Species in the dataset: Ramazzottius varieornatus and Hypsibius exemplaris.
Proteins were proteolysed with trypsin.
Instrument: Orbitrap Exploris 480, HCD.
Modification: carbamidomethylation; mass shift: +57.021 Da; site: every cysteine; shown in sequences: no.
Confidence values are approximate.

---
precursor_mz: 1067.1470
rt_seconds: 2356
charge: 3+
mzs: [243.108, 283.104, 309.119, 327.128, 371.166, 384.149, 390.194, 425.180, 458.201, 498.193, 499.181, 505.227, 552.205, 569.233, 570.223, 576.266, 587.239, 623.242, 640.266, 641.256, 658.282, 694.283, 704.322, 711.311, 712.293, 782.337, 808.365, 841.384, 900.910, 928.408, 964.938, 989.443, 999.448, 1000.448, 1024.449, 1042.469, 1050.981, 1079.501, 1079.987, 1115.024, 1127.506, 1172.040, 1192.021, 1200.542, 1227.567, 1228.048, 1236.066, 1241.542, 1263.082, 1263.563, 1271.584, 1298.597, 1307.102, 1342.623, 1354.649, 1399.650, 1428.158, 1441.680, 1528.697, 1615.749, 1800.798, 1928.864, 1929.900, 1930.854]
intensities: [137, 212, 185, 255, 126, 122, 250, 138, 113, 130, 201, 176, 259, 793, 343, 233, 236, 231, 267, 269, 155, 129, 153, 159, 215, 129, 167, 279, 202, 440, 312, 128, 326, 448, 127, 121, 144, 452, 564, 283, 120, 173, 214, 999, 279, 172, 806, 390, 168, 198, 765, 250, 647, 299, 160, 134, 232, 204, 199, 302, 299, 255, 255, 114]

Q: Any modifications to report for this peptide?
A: No modifications to list.

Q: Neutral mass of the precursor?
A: Multiplying (m/z − 1.00728) by 3 gives a neutral mass of 3198.419 Da.

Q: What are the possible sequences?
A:
- ESQGNAAAAGNAGTAGAGQSSSINQASHQADQDK, 99%

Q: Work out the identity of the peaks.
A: 243.11 is internal-NQ | 327.13 is b3-H2O | 371.17 is internal-QGNA | 384.15 is b4-H2O | 390.19 is y3 | 498.19 is b5-H2O | 499.18 is b5-NH3 | 505.23 is y4 | 569.23 is b6-H2O | 570.22 is b6-NH3 | 576.27 is y5 | 587.24 is b6 | 640.27 is b7-H2O | 641.26 is b7-NH3 | 658.28 is b7 | 704.32 is y6 | 711.31 is b8-H2O | 712.29 is b8-NH3 | 782.34 is b9-H2O | 808.37 is y15++ | 841.38 is y7 | 900.91 is y17++ | 928.41 is y8 | 964.94 is y19++ | 999.45 is y9 | 1000.45 is y20++ | 1024.45 is b12-H2O | 1042.47 is b12 | 1050.98 is y21++ | 1079.50 is y22++ | 1115.02 is y23++ | 1127.51 is y10 | 1172.04 is y24++ | 1192.02 is y25-NH3++ | 1200.54 is b14 | 1227.57 is y26-NH3++ | 1236.07 is y26++ | 1241.54 is y11 | 1263.08 is y27-NH3++ | 1271.58 is b15 | 1298.60 is y28-NH3++ | 1307.10 is y28++ | 1342.62 is y29++ | 1354.65 is y12 | 1399.65 is y30++ | 1428.16 is y31++ | 1441.68 is y13 | 1528.70 is y14 | 1615.75 is y15 | 1800.80 is y17 | 1928.86 is y19

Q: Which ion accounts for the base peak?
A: That's b14 at m/z 1200.542, in other words the first 14 residues (ESQGNAAAAGNAGT), charge 1+.